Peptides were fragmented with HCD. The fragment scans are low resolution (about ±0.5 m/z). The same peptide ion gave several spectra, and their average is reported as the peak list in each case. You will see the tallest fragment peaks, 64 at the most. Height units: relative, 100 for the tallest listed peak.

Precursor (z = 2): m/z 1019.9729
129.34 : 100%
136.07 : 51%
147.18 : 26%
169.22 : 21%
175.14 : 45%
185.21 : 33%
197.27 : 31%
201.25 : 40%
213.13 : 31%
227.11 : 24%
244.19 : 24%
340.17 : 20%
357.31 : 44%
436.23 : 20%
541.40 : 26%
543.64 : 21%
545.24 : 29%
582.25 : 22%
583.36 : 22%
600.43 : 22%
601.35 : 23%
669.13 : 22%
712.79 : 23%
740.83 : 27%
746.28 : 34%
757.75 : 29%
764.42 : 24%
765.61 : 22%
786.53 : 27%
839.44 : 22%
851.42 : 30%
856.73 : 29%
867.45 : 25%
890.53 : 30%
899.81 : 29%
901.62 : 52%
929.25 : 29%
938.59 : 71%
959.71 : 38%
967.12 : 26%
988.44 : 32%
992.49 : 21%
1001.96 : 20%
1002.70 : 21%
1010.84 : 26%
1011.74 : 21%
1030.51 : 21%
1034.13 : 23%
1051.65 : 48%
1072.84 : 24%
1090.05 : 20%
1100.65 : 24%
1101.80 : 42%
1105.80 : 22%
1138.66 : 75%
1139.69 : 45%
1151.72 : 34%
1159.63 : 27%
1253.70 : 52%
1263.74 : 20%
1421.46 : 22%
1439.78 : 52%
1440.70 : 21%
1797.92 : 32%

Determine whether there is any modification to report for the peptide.
Nope.

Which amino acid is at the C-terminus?
R (arginine).

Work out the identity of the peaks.
175.14 -> y1 +R | 764.42 -> y6 | 851.42 -> y7 +S | 938.59 -> y8 +S | 1051.65 -> y9 +I | 1138.66 -> y10 +S | 1253.70 -> y11 +D | 1439.78 -> y12 +W | 1797.92 -> y15 +DQD | 899.81 -> y15²⁺ | 357.31 -> b3 +KID | 600.43 -> b5 +QD | 786.53 -> b6 +W | 901.62 -> b7 +D | 988.44 -> b8 +S | 340.17 -> b3-NH3 | 583.36 -> b5-NH3 | 1010.84 -> prec-H2O²⁺ | 1139.69 -> y10 M+1 | 1440.70 -> y12 M+1

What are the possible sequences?
KIDQDWDSISSSLEEMR (confident)